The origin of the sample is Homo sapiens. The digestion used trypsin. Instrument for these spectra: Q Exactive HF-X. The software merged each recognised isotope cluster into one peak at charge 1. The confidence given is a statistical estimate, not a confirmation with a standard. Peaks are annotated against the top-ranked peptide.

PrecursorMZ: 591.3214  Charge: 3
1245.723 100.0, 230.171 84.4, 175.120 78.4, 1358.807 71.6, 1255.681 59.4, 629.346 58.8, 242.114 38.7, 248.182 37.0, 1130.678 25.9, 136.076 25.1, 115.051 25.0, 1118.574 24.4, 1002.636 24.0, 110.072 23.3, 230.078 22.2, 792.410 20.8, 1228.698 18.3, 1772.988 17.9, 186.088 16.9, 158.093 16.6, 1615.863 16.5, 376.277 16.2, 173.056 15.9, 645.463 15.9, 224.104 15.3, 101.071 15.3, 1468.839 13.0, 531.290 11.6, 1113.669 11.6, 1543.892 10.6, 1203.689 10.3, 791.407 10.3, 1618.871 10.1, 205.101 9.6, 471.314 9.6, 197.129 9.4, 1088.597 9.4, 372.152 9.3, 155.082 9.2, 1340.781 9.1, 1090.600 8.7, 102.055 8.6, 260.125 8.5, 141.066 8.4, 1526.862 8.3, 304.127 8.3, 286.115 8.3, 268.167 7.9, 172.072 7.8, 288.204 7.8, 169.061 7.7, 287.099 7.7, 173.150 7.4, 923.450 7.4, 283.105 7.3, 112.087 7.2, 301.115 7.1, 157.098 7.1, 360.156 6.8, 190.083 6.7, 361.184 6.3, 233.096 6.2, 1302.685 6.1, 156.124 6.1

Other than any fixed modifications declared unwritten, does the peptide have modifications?
Yes, it carries a TMT 6/10/11-plex tag on K12.

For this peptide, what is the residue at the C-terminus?
Arginine, symbol R.

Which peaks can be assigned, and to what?
101.071 is imm(Q), 102.055 is imm(E), 112.087 is imm(R-NH3), 115.051 is b2, 158.093 is y1-NH3, 175.120 is y1, 230.078 is b3, 230.171 is cleaved tag, 287.099 is b4, 288.204 is y2, 645.463 is y3, 1130.678 is y7, 1340.781 is y9-NH3, 1468.839 is y10-NH3

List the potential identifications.
GGDGQINEQVEK[TMT6plex]LR
ID confidence: 99%
Competing matches: none

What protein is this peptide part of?
Peroxisomal membrane protein PEX14 (PEX14, O75381), residues 352 to 365.

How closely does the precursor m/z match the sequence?
The calculated m/z equals 591.3215; accordingly, the error equals -0.2 ppm.

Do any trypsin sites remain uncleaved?
Yes; the enzyme missed 1, after K12.